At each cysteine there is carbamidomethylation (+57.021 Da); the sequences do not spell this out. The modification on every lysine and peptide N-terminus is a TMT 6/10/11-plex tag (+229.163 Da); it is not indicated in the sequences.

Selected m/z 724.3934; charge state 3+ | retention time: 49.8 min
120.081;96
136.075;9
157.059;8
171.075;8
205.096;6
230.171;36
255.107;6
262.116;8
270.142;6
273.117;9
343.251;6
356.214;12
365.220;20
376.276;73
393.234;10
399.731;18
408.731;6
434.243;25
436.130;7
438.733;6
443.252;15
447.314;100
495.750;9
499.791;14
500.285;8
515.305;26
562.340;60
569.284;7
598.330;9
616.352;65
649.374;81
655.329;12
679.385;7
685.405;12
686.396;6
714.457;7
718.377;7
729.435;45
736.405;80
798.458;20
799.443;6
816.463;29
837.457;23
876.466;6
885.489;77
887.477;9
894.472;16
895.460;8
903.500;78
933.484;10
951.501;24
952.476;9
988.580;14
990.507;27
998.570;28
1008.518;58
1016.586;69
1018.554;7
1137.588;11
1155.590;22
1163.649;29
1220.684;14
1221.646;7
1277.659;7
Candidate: LGN[+0.9840]TISSLFGGGTSSDAK (98%)
Modified residues: deamidation on N3; Formula: C88[13C]8H157N21[15N]2O33; Theoretical neutral mass: 2170.1523 Da; Error: +2.8 ppm; Explained intensity: 80%; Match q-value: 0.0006; Residues whose order the peaks leave open: G2-N3
Fragment annotation: imm F = 120.081, FG internal = 205.096, intact tag = 230.171, b1 = 343.251, y1 = 376.276, y7-H2O^2 = 438.733, y2 = 447.314, y9-H2O^2 = 495.750, b3 = 515.305, y3 = 562.340, y10-H2O^2 = 569.284, b4 = 616.352, y4 = 649.374, b5 = 729.435, y5 = 736.405, b6-H2O = 798.458, b6-NH3 = 799.443, b6 = 816.463, y6 = 837.457, y7-H2O = 876.466, b7-H2O = 885.489, y7 = 894.472, b7 = 903.500, y8-H2O = 933.484, y8 = 951.501, y9-H2O = 990.507, b8-H2O = 998.570, y9 = 1008.518, b8 = 1016.586, y10-H2O = 1137.588, y10 = 1155.590, b9 = 1163.649, b10 = 1220.684

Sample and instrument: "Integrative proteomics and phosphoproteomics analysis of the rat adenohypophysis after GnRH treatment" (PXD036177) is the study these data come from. Sample: Rattus norvegicus. Sample conditions: material: adenohypophysis; multiplexed conditions: negative control and GnRH (gonadorelin) treated. The protease used was trypsin. Note that the data were acquired on Q Exactive HF with HCD fragmentation.